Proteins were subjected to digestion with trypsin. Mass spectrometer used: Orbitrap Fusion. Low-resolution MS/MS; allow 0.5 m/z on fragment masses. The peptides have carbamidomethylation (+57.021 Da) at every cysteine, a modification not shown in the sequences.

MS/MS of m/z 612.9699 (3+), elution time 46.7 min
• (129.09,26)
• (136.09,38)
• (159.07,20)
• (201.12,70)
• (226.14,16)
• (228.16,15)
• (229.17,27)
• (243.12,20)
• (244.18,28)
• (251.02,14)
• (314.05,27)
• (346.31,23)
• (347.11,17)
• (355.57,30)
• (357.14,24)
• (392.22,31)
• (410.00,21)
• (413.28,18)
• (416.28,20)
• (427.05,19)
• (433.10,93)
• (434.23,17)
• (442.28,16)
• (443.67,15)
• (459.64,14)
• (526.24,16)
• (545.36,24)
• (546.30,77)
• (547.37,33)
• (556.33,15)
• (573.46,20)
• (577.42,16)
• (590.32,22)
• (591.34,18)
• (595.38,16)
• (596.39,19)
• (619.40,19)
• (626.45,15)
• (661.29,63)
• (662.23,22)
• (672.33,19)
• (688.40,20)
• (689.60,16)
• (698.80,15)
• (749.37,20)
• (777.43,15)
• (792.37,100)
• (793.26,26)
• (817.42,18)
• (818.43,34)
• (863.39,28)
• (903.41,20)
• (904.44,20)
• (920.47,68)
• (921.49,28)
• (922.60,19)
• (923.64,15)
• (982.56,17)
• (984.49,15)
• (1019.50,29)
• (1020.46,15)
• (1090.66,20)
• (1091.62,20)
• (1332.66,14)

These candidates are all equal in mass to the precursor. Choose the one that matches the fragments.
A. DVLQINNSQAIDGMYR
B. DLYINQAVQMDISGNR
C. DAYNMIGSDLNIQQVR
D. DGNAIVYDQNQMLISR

Answer: B
b and y ions matched: 3 for A, 14 for B, 1 for C and 3 for D.

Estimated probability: 0.99
Fragment ions: immonium Y = 136.09, a2 = 201.12, b2 = 229.17, y3 = 346.31, b3 = 392.22, y4 = 433.10, y4+i = 434.23, y5 = 546.30, y5+i = 547.37, b5 = 619.40, y6 = 661.29, y6+i = 662.23, y7 = 792.37, y7+i = 793.26, b7 = 818.43, y8-NH3 = 903.41, y8 = 920.47, y8+i = 921.49, y9 = 1019.50, y9+i = 1020.46, y10 = 1090.66, y12 = 1332.66